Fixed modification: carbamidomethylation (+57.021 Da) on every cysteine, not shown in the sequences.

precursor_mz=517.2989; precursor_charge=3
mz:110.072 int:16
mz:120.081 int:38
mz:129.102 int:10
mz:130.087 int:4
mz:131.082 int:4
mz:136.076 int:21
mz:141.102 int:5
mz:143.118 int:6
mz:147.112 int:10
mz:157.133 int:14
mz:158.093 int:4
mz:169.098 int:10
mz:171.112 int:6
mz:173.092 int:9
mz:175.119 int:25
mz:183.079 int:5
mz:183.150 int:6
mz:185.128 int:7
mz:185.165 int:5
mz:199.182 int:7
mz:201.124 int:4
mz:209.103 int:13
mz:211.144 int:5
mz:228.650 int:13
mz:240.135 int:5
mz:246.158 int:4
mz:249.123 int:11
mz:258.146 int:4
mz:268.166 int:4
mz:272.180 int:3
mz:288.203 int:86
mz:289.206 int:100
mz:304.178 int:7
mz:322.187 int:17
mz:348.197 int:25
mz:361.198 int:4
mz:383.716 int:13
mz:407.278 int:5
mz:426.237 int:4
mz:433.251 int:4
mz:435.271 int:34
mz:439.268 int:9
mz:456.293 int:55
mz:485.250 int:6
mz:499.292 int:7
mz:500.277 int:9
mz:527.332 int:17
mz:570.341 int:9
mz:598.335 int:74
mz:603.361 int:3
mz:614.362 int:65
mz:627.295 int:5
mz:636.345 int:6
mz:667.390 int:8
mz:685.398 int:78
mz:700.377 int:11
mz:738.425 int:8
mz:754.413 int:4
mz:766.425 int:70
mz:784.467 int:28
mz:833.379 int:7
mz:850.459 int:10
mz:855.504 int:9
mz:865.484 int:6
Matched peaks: Imm-H 110.072; Imm-Y 136.076; internal PA-CO 141.102; internal AV-CO 143.118; internal AL-CO 157.133; y1-NH3 158.093; internal PA 169.098; internal AV 171.112; y1 175.119; internal PL-CO 183.150; internal AL 185.128; b2 209.103; internal PL 211.144; y4^2 228.650; internal VAS-H2O 240.135; y2 246.158; internal VAS 258.146; internal PAV 268.166; b3-H2O 304.178; b3 322.187; b6^2 348.197; b7^2 383.716; a4 407.278; internal PAVAS 426.237; b8^2 433.251; b4 435.271; y4-NH3 439.268; y4 456.293; y5 527.332; a5 570.341; b5 598.335; y6 614.362; y7-H2O 667.390; y7 685.398; a7 738.425; b7 766.425; y8 784.467; y9 855.504
Peptide call: HALIYPAVASAPLAR (99%)
Modifications: none | Formula: C72H116N20O18 | Calculated mass: 1548.8776 Da | Precursor mass error: -1.8 ppm | Share of listed intensity explained: 65% | Observed mass: 1548.875 Da | Order not fixed by the main ion series: H1-A2, P12-L13

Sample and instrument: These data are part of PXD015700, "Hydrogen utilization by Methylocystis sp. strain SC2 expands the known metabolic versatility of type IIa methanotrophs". Organism(s): Methylocystis hydrogenophila. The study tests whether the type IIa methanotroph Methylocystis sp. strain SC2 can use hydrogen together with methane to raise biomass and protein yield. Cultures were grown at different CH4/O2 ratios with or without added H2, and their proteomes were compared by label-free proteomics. Cleaved with trypsin. Spectra from Q Exactive.